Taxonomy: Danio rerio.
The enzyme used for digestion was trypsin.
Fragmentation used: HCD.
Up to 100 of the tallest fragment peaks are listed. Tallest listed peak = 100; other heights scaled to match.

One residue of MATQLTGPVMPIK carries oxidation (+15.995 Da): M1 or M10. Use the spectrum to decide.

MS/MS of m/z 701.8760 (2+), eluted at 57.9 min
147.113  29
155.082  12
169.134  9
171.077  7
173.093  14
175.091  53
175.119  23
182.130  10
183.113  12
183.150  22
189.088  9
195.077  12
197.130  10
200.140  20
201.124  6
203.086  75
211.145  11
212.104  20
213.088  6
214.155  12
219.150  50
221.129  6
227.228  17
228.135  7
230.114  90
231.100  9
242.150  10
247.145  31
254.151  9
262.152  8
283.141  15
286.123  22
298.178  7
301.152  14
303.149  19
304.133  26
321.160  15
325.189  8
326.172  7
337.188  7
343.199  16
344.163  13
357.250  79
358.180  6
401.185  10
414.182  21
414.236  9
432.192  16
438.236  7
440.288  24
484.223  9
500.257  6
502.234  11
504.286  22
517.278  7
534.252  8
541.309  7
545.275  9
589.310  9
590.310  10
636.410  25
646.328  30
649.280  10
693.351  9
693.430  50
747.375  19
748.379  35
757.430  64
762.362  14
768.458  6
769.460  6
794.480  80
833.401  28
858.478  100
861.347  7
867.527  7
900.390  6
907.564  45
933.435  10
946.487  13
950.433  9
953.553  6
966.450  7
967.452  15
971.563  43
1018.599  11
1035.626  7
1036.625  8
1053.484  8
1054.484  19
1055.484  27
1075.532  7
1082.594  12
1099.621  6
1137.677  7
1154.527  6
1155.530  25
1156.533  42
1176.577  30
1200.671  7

Supporting ion data: b2 at 203.086, y7 at 757.430 and y8 at 858.478. Fit: M10, not M1. M10 carries the modification: MATQLTGPVM[Oxidation]PIK.

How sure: confident
Labelled peaks: y1 147.113, y3 357.250, y4 504.286, y7 757.430, y8 858.478, y9 971.563, y10 1099.621, y11 1200.671, b2 203.086, b3 304.133, b4 432.192, b5 545.275, b6 646.328, y4-CH4SO 440.288, y6-CH4SO 636.410, y7-CH4SO 693.430, y8-CH4SO 794.480, y9-CH4SO 907.564, y9-H2O 953.553, y10-CH4SO 1035.626, y10-NH3 1082.594, y10-H2O++ 541.309, b3-H2O 286.123, b4-H2O 414.182, a2 175.091, a5 517.278, internal GPV 254.151, internal ATQ-H2O 283.141, internal ATQ 301.152, internal TQL-H2O 325.189, internal TQL 343.199, internal PVM[Oxidation] 344.163, internal M[Oxidation]PI 358.180, internal GPVM[Oxidation] 401.185, internal ATQL 414.236, y10-CH4SO isotope 1036.625